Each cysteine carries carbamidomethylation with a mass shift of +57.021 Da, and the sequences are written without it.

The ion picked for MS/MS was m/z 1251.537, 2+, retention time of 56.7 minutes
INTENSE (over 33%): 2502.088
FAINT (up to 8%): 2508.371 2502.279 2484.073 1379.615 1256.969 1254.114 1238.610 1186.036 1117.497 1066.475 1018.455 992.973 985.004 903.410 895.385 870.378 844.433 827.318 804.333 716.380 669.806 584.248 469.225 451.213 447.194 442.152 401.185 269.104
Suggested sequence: MHSIN(deam)GYVYGNLPDLSMCMGNK (90%)
Modified residues: deamidation on N5; Formula: C106H164N28O34S4; Calculated monoisotopic mass: 2501.0848 Da; Matched intensity: 82%
Peak annotations: 827.318 = y7+ | 1379.615 = y12+ | 1117.497 = y20++ | 1186.036 = y21++ | 269.104 = b2+ | 469.225 = b4+ | 584.248 = b5+ | 804.333 = b7+ | 903.410 = b8+ | 1066.475 = b9+ | 451.213 = b4-H2O+ | 1018.455 = b18-H2O++ | 2502.088 = precursor+ | 447.194 = int DLSM

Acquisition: Conditions of this sample: extract: PBS wash with protease inhibitors. Protease used: trypsin. The measurements were made on timsTOF Pro.